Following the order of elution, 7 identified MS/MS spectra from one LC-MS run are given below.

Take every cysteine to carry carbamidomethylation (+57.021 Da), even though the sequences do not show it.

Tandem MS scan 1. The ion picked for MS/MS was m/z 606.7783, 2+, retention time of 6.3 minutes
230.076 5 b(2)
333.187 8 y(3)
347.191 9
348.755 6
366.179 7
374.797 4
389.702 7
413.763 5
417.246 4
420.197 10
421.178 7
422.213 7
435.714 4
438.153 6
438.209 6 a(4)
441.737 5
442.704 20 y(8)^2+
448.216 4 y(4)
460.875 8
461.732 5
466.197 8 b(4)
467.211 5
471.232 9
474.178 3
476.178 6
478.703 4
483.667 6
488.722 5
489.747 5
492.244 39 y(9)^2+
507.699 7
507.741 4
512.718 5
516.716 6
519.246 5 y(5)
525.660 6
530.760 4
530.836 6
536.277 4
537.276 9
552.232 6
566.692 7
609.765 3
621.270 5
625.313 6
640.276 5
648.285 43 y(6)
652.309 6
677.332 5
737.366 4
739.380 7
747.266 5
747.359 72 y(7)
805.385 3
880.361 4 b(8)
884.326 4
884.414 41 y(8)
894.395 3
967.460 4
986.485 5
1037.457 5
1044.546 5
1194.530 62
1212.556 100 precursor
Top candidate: NDVHVEADSAR (prob. 99%)
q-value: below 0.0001
Precursor neutral mass: 1211.542 Da
Residues the ladder does not order: N1-D2, S9-R11

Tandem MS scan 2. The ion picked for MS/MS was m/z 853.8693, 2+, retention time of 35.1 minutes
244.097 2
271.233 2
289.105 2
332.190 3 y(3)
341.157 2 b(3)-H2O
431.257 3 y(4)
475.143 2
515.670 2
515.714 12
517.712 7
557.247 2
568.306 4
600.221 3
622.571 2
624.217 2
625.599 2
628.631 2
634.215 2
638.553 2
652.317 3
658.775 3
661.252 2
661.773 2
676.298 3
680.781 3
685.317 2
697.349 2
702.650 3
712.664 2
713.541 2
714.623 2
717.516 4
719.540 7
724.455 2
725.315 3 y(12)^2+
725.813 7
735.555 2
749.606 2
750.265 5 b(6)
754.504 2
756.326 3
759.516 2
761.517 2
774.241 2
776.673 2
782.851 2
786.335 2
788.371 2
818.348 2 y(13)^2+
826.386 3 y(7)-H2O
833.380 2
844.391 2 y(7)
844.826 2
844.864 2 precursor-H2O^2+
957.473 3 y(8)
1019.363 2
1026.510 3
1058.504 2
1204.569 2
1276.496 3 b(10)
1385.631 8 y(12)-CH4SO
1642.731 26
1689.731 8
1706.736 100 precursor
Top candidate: AWTEM[Oxidation]DIM[Oxidation]EHVGQK (prob. 90%)
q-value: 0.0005
Precursor neutral mass: 1705.724 Da
Residues the ladder does not order: T3-D6, M8-H10, G12-K14

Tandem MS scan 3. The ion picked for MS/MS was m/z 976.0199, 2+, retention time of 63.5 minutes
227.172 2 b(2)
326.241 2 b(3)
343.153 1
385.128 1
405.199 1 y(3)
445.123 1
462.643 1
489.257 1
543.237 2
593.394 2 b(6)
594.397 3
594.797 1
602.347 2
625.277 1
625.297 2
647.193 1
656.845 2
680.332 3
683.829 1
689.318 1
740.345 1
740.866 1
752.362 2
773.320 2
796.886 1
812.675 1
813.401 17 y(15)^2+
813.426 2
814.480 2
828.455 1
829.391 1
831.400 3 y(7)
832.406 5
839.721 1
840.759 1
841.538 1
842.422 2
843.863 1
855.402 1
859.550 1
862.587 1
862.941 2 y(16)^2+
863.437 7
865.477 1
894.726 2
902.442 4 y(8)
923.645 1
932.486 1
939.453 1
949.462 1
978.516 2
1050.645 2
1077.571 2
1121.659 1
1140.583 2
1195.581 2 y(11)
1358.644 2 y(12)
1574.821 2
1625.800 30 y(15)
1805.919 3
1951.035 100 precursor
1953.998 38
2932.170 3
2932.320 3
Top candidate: ILVPGIYGHVAPVTEEEK (prob. 90%)
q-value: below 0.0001
Precursor neutral mass: 1950.025 Da
Residues the ladder does not order: P4-I6, G8-V10, P12-E15, E16-K18

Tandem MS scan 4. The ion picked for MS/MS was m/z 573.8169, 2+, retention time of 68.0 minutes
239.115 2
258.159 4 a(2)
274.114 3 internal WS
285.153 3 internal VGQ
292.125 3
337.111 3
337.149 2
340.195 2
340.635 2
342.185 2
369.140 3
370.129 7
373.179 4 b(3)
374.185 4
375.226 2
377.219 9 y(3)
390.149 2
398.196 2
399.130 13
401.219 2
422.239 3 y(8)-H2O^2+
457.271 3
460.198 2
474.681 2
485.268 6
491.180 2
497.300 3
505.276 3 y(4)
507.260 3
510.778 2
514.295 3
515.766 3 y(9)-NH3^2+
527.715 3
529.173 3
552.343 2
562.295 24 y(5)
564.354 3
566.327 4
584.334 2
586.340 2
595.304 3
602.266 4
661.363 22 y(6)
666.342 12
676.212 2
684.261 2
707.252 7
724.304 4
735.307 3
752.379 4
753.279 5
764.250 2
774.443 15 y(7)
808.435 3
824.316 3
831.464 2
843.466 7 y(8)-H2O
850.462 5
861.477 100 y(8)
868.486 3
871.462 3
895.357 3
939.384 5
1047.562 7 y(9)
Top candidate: VWSLVGQVMK (prob. 99%)
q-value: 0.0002
Precursor neutral mass: 1145.619 Da
Residues the ladder does not order: V8-K10

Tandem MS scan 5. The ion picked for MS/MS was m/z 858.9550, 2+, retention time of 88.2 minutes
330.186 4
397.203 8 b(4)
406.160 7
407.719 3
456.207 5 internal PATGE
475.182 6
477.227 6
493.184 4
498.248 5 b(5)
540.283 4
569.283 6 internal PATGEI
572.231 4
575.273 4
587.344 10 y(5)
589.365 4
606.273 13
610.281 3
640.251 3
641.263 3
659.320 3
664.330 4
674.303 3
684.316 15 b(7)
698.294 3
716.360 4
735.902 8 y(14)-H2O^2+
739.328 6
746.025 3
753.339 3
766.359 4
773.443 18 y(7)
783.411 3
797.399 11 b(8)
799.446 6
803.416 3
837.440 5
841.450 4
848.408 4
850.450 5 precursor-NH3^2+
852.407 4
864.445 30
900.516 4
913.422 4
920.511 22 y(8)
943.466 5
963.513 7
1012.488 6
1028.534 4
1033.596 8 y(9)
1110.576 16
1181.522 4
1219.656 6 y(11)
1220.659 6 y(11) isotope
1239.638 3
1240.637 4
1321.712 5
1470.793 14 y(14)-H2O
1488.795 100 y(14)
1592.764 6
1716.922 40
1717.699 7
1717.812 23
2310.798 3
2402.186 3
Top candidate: IDPATGEIFSVALLDR (prob. 90%)
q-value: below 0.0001
Precursor neutral mass: 1715.895 Da
Residues the ladder does not order: I1-D2, P3-A4, G6-E7, S10-V11, A12-R16
Apparently also in the isolation window: ISFEEFVSLM[Oxidation]QELK (2+, m/z 858.43): b(4) 477.23, b(5) 606.27, y(5) 664.33, b(6) 753.34, b(7) 852.41, y(7) 864.45, y(8) 963.51, y(9) 1110.58

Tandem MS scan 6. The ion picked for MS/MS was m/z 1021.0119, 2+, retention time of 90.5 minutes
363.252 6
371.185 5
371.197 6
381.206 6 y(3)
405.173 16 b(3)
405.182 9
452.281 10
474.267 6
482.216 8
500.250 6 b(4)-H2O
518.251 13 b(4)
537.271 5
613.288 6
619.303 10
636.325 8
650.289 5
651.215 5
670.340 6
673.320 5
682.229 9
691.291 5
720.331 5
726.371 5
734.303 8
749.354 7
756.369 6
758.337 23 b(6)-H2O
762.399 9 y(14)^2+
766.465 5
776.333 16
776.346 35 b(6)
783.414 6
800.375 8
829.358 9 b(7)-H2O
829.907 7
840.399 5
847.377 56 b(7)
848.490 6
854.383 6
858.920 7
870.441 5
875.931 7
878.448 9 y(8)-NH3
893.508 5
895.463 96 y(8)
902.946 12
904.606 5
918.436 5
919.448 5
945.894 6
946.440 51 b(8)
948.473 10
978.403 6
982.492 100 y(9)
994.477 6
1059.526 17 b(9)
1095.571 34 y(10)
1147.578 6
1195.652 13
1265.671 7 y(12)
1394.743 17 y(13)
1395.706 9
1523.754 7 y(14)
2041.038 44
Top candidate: EFQIEEAVISPGFNVFSK (prob. 90%)
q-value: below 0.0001
Precursor neutral mass: 2040.009 Da
Residues the ladder does not order: E1-Q3, P11-V15, F16-K18

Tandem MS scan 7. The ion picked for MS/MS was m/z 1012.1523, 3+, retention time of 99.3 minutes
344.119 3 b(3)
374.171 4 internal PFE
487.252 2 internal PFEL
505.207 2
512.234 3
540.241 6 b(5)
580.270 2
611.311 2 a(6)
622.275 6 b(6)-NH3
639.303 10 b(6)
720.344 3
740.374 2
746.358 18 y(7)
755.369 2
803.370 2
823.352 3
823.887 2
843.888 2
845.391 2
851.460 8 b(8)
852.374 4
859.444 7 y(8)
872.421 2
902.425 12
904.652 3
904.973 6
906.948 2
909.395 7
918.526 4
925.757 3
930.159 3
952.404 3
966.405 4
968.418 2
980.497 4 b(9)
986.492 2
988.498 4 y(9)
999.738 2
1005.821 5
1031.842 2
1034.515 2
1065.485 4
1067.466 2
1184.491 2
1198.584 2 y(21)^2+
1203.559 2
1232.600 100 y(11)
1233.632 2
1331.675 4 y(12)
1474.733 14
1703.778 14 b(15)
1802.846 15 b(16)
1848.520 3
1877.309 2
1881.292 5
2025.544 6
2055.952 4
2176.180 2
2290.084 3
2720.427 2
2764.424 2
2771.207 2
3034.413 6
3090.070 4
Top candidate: DNNPVVVLENELM[Oxidation]YGVPFELPSEAQSK (prob. 90%)
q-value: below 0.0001
Precursor neutral mass: 3033.435 Da
Residues the ladder does not order: D1-N3, P4-V5, V7-L8, N10-G15, P17-F18, P21-K27

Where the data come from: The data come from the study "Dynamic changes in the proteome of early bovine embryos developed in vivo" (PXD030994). Source species: Bos taurus. Conditions of this sample: strain: Holstein (donor dams); material: pooled embryos; setting: developed in vivo; time: 8-12 cell stage. Protease for the digest: trypsin. For these measurements the instrument was timsTOF Pro.